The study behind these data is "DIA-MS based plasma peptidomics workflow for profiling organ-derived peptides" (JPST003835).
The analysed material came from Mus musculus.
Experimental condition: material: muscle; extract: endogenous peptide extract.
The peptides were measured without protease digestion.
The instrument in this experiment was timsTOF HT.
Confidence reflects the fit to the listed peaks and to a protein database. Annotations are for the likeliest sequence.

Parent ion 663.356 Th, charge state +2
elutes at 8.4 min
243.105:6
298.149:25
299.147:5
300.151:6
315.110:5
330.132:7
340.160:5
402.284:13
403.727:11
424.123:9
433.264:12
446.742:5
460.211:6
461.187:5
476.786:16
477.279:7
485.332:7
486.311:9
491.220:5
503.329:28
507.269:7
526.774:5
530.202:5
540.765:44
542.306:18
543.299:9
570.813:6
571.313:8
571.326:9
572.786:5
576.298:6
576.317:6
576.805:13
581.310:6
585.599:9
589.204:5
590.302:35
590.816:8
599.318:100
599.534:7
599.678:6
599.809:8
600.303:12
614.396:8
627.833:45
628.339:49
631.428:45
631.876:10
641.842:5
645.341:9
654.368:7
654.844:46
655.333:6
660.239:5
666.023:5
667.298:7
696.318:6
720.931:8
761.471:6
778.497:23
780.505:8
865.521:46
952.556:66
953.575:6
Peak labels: 402.284 (y3 +RVK) | 503.329 (y4 +T) | 631.428 (y5 +K) | 778.497 (y6 +F) | 865.521 (y7 +S) | 433.264 (y7(2+)) | 952.556 (y8 +S) | 476.786 (y8(2+)) | 542.306 (y9(2+) +M) | 570.813 (y10(2+) +G) | 599.318 (y11(2+) +G) | 627.833 (y12(2+) +G) | 243.105 (b4) | 461.187 (b6 +MS) | 540.765 (b11(2+)) | 590.302 (b12(2+) +V) | 486.311 (y4-17) | 614.396 (y5-17) | 761.471 (y6-17) | 590.816 (y11-17(2+)) | 530.202 (b7-18) | 654.844 (p-17(2+)) | 571.313 (y10(2+) 13C) | 628.339 (y12(2+) 13C)
Best match: AGGGMSSFKTRVK
Certainty: 0.99
Monoisotopic mass: 1324.6922 Da
Matched intensity: 68%
Bonds covered: 12 of 12
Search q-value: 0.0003
Protein match: Seminal vesicle secretory protein 5 (Svs5, P30933)
Protein positions: 105-117
Species: Mus musculus
Order not fixed by the main ion series: none